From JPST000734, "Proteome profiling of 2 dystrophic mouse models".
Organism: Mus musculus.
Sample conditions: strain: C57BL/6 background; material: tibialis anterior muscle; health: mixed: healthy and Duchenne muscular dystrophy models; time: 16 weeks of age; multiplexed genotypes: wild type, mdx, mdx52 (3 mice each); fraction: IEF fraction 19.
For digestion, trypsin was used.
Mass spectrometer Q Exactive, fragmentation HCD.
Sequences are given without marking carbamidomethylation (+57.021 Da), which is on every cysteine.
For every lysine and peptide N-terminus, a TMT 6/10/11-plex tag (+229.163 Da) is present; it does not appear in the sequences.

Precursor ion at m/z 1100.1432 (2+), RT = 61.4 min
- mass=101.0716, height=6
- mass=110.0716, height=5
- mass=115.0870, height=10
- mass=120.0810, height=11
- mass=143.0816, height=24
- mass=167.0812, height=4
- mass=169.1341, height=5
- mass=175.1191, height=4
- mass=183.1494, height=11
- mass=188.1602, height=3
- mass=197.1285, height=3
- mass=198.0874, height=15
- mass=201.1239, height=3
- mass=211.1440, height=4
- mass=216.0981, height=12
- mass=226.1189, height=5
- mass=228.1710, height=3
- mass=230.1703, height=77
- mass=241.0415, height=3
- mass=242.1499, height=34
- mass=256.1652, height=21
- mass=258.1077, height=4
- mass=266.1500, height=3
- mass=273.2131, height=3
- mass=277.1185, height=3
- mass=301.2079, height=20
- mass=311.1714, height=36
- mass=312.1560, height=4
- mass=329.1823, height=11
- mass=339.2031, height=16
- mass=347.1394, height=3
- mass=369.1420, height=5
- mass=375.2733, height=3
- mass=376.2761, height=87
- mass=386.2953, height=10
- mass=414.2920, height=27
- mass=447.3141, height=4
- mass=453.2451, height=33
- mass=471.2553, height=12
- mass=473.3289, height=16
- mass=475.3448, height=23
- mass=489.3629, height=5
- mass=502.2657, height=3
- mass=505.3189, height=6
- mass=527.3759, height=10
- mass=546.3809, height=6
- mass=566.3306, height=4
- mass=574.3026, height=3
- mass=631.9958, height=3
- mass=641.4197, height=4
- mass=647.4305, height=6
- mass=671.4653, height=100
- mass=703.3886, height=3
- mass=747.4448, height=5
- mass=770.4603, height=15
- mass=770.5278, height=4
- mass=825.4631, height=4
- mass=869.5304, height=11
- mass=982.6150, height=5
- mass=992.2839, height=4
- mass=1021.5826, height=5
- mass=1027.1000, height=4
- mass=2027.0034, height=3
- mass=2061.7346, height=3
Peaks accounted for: 230.1703 cleaved tag, 273.2131 a1, 301.2079 b1, 376.2761 y1, 386.2953 a2, 414.2920 b2, 505.3189 y2, 527.3759 b3, 641.4197 b4, 747.4448 y4, 770.4603 b5, 869.5304 b6, 982.6150 b7
First choice: ALLNEVIILEDELEK
Posterior probability: 90%
Elemental formula: C94[13C]8H173N19[15N]2O31 | Calculated mass: 2198.2815 Da | From protein: Vezatin (Vezt, Q3ZK22) | Protein positions: 439-453 | Measured neutral mass: 2198.272 Da | Stretches of unproven order: I8-D11, E12-L13